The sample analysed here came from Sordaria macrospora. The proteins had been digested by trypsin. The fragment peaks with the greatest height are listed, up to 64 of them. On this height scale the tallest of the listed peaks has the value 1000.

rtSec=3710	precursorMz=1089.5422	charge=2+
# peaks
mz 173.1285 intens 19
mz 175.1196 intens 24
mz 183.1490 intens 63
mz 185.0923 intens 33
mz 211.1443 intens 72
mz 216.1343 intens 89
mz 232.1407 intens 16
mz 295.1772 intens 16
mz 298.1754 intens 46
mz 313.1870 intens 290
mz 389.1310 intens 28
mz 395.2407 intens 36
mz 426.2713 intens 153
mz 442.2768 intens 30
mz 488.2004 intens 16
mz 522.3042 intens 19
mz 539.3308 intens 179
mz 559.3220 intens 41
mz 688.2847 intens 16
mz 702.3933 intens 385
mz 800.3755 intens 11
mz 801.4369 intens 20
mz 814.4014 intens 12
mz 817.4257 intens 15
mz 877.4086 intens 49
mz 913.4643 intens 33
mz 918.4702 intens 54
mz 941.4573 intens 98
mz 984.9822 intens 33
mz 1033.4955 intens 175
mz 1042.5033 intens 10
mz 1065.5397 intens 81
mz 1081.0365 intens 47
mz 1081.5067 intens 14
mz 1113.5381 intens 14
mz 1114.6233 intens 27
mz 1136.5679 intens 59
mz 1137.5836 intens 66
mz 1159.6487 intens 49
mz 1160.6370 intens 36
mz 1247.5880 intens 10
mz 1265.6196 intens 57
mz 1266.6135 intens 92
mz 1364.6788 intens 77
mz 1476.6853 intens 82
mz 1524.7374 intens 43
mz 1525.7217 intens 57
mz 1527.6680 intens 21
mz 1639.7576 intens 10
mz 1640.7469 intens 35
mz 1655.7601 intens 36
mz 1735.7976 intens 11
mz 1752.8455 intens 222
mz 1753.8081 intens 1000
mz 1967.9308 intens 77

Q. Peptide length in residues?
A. 19 residues long.

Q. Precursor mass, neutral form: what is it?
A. Subtract 1.00728 from the m/z and multiply the result by 2: 2177.070 Da.

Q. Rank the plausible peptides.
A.
1. IPSKPMC(+57.02)VEAFTDYPPLGR (secure, 99%)

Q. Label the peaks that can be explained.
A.
175.1196	y1
232.1407	y2
442.2768	y4
539.3308	y5
702.3933	y6
817.4257	y7
918.4702	y8
1065.5397	y9
1136.5679	y10
1265.6196	y11
1364.6788	y12
1524.7374	y13
1655.7601	y14
1967.9308	y17
211.1443	b2
298.1754	b3
426.2713	b4
814.4014	b7
913.4643	b8
1042.5033	b9
1113.5381	b10
1476.6853	b13
1639.7576	b14
522.3042	y5-NH3
1735.7976	y15-NH3
183.1490	a2
1081.0365	precursor-NH3(2+)
295.1772	int(PSK-H2O)
313.1870	int(PSK)
389.1310	int(PMC(+57.02))
488.2004	int(PMC(+57.02)V)
688.2847	int(PMC(+57.02)VEA)

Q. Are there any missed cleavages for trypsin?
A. Count: 0.